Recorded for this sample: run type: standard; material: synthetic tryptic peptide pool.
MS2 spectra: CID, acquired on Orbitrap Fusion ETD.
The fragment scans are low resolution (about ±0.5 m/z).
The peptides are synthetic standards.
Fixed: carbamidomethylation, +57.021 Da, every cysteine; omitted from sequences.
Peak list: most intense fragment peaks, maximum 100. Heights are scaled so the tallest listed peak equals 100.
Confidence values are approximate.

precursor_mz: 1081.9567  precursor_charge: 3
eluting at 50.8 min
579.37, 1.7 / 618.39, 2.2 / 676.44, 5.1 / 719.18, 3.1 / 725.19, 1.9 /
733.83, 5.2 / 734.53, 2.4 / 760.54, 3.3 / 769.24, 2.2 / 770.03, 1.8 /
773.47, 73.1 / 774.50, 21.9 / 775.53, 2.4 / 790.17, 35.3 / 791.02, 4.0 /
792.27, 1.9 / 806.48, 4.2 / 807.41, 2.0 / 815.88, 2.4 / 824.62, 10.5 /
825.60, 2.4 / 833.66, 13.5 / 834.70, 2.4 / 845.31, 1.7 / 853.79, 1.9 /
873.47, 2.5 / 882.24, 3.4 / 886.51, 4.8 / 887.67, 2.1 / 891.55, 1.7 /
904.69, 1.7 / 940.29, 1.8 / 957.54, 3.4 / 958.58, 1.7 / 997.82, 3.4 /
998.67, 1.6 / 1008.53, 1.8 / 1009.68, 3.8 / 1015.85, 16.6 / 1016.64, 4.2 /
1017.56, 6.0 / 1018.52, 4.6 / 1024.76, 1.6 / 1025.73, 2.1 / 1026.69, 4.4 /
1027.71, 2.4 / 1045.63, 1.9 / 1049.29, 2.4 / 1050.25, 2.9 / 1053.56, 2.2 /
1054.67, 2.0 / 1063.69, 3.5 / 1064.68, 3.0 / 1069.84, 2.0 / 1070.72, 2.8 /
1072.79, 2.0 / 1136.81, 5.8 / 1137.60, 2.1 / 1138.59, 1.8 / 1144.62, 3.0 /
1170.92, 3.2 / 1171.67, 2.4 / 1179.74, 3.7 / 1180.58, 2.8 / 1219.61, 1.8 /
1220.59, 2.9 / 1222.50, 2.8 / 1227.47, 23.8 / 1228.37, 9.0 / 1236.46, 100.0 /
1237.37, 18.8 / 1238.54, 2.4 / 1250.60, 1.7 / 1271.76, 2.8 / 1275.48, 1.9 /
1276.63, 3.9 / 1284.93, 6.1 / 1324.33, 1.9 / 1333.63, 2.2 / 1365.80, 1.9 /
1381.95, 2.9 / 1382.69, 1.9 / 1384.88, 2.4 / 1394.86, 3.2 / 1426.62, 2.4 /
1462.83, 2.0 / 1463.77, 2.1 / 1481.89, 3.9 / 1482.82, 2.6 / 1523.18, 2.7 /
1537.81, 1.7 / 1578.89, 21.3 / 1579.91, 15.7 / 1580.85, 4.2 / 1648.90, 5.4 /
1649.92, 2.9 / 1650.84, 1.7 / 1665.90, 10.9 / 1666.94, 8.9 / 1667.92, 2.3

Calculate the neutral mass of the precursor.
Taking the proton mass 1.00728 off the m/z and then multiplying by 3 gives 3242.848 Da.

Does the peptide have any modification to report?
Modifications to report: none.

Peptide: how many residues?
Peptide length = 30 residues.

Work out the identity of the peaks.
{"676.44": "y(6)", "773.47": "y(7)", "886.51": "y(8)", "957.54": "y(9)", "1271.76": "y(11)", "1384.88": "y(12)", "1481.89": "y(13)", "1578.89": "y(14)", "790.17": "y(14) 2+", "1015.85": "y(28) 3+", "1365.80": "b(13)", "1665.90": "b(16)", "833.66": "b(16) 2+", "1179.74": "b(22) 2+", "1236.46": "b(23) 2+", "1381.95": "b(26) 2+", "1648.90": "b(16)-NH3", "824.62": "b(16)-H2O 2+", "1227.47": "b(23)-H2O 2+", "774.50": "y(7) isotope", "887.67": "y(8) isotope", "958.58": "y(9) isotope", "1482.82": "y(13) isotope", "1579.91": "y(14) isotope", "1649.92": "b(16)-NH3 isotope", "1666.94": "b(16) isotope"}

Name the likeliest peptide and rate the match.
  QAPPPIRPAPQVLATQPPLWQALPPPPPLR	very strong